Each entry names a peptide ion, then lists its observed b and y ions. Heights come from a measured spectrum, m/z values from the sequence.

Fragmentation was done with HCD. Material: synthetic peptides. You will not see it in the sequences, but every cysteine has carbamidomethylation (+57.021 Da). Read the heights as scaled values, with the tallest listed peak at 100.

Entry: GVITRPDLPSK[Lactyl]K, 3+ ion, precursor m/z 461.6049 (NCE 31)
- 147.113|24 y1
- 157.097|28 b2
- 266.160|3 y4^2
- 270.181|4 b3
- 380.216|9 y6^2
- 428.742|1 y7^2
- 434.261|7 y3
- 506.793|5 y8^2
- 527.330|2 b5
- 531.314|14 y4
- 557.317|30 y9^2
- 613.859|100 y10^2
- 644.398|9 y5
- 663.393|1 y11^2
- 739.410|7 b7
- 759.425|1 y6
- 852.494|1 b8
- 856.477|3 y7
- 1012.579|1 y8

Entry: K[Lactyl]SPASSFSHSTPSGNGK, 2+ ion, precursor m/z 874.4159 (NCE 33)
- 147.113|66 y1
- 204.134|56 y2
- 288.155|42 b2
- 318.177|96 y3
- 385.208|19 b3
- 747.363|24 y8
- 1363.624|100 y14

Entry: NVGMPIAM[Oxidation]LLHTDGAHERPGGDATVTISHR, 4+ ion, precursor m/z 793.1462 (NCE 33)
- 175.119|19 y1
- 214.119|100 b2
- 271.140|80 b3
- 399.210|5 y3
- 402.181|5 b4
- 613.342|5 y5
- 683.863|7 y13^2
- 705.342|7 y20^3
- 705.347|7 b20^3
- 705.349|7 b13^2
- 712.410|3 y6
- 743.037|4 y21^3
- 748.384|5 y14^2
- 816.914|3 y15^2
- 829.743|6 y23^3
- 853.422|13 y24^3
- 880.943|46 y17^2
- 884.495|16 y8
- 891.117|5 y25^3
- 923.468|100 y26^3
- 924.458|61 b27^3
- 938.456|20 y18^2
- 943.474|6 b9
- 967.148|5 y27^3
- 980.480|8 b18^2
- 986.155|43 y28^3
- 988.980|36 y19^2
- 1057.510|64 y20^2
- 1057.517|64 b20^2
- 1114.052|32 y21^2
- 1170.594|18 y22^2
- 1210.617|10 y12
- 1244.111|6 y23^2
- 1279.630|10 y24^2